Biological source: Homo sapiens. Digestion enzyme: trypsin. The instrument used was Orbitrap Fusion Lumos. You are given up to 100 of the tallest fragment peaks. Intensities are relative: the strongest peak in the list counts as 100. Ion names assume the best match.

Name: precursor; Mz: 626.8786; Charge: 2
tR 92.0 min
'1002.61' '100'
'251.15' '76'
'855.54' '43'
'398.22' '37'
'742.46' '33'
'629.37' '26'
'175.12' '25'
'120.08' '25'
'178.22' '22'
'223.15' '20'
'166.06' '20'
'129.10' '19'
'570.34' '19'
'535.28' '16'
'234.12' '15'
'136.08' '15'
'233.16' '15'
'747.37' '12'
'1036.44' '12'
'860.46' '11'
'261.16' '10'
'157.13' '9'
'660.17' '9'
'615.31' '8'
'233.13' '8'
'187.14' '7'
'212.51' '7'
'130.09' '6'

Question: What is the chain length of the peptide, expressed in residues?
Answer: 11 residues.

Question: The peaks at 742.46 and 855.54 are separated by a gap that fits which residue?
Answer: The step is 113.08; leucine or isoleucine (L/I) has residue mass 113.08 and matches it.

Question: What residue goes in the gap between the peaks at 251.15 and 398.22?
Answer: A residue mass of 147.07, that of phenylalanine (F), matches the observed gap of 147.07.

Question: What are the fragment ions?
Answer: 175.12: y1; 629.37: y6; 742.46: y7; 855.54: y8; 1002.61: y9; 570.34: y10++; 251.15: b2; 398.22: b3; 223.15: a2; 120.08: imm(F)

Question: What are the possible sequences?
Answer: LHFIIGNGILR
Reliability: 99%
Other possibilities: n/a

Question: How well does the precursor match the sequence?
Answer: Computed m/z 626.8799, giving -2.0 ppm error.

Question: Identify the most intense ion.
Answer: Ion: y9. m/z: 1002.61. Corresponds to the last 9 residues (FIIGNGILR), charge 1+.